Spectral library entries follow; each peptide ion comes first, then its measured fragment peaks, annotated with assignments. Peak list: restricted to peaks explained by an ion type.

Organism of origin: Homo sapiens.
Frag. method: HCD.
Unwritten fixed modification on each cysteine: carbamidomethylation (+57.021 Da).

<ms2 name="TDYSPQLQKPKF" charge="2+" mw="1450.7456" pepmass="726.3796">
<Mz>136.08 189.09 217.08 223.11 226.12 226.15 242.15 251.10 257.16 294.18 339.20 380.15 391.23 449.17 467.18 467.26 484.78 493.30 519.33 536.81 595.35 618.34 647.39 717.37 760.47 888.53 985.58 1072.62 1235.67</Mz>
<intensity>100 15 49 10 19 20 7 21 8 8 13 39 36 9 18 16 7 66 25 19 26 7 11 7 20 8 100 29 11</intensity>
<assignment>"imm(Y)" "a2" "b2" "YS-28 internal" "PQ internal" "KP internal" "QL internal" "YS internal" "QK internal" "y2" "PQL internal" "b3" "y3" "b4-18" "b4" "PQLQ internal" "y8-17^2" "y8^2" "y4" "y9^2" "PQLQK internal" "y10^2" "y5" "precursor-18^2" "y6" "y7" "y8" "y9" "y10"</assignment>
</ms2>
Reliability: almost certain

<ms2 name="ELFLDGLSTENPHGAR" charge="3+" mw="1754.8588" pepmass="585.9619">
<Mz>120.08 175.12 215.14 225.12 233.17 243.13 258.15 261.16 286.14 303.18 372.19 376.19 390.20 433.21 440.24 441.22 476.22 484.73 537.29 541.27 569.79 618.30 618.79 627.30 651.34 683.84 757.37 780.38 881.43 951.43 968.46 1138.57 1253.60</Mz>
<intensity>100 12 80 12 39 48 7 15 29 34 25 15 16 9 13 13 7 45 76 10 34 9 11 51 45 20 12 33 42 7 80 10 14</intensity>
<assignment>"imm(F)" "y1" "a2" "b2-18" "LF-28 internal" "b2" "GLS internal" "LF internal" "LDG internal" "y3" "b3-18" "FLD internal" "b3" "FLDG internal" "y4" "y8^2" "y9-17^2" "y9^2" "y5" "y10^2" "y11^2" "y12-18^2" "y12-17^2" "y12^2" "y6" "y13^2" "y14^2" "y7" "y8" "y9-17" "y9" "y11" "y12"</assignment>
</ms2>
Reliability: almost certain

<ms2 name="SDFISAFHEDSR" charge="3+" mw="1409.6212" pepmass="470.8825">
<Mz>110.07 120.08 175.07 203.07 233.17 261.16 262.15 285.14 322.14 350.14 377.18 382.14 395.68 431.20 474.71 506.22 529.21 531.26 604.79 643.28 790.35 861.39 948.42</Mz>
<intensity>21 100 25 25 33 8 73 12 28 10 8 11 19 16 56 26 7 19 10 39 23 12 53</intensity>
<assignment>"imm(H)" "imm(F)" "a2" "b2" "FI-28 internal" "FI internal" "y2" "FH internal" "y5^2" "b3" "y3" "HED internal" "y6^2" "y7^2" "y8^2" "y4" "FHED internal" "y9^2" "y10^2" "y5" "y6" "y7" "y8"</assignment>
</ms2>
Reliability: almost certain